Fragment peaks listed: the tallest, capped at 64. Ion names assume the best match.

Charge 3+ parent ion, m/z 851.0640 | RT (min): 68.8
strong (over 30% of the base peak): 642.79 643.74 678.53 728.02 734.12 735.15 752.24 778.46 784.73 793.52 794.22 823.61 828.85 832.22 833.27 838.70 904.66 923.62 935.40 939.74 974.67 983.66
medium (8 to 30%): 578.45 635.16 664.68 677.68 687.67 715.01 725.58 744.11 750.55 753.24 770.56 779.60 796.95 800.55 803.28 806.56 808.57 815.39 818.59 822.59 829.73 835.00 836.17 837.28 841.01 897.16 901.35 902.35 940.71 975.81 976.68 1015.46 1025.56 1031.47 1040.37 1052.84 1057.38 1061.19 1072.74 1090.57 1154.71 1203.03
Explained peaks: 750.55 y6, 935.40 y8, 752.24 b16 2+, 901.35 b19 2+, 1031.47 y9-NH3 or y20-H2O 2+, 1203.03 b24 2+ or y23-H2O 2+
Matches:
* GAEITISASGADEN[Deamidated]DALNALEETMK, 30%
* GAEITISASGADENDALNALEETMK with an M+1 precursor, 10%

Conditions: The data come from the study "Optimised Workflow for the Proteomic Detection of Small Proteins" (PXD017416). The sample under study is from Bacillus subtilis subsp. subtilis str. 168. Sample details: strain: 168 trp+; material: cells (intracellular proteins); extract: Lys-C digest; method: LTQ Orbitrap Elite, CID. MS/MS fragmentation: CID. MS2 resolution: low (0.5 m/z tolerance).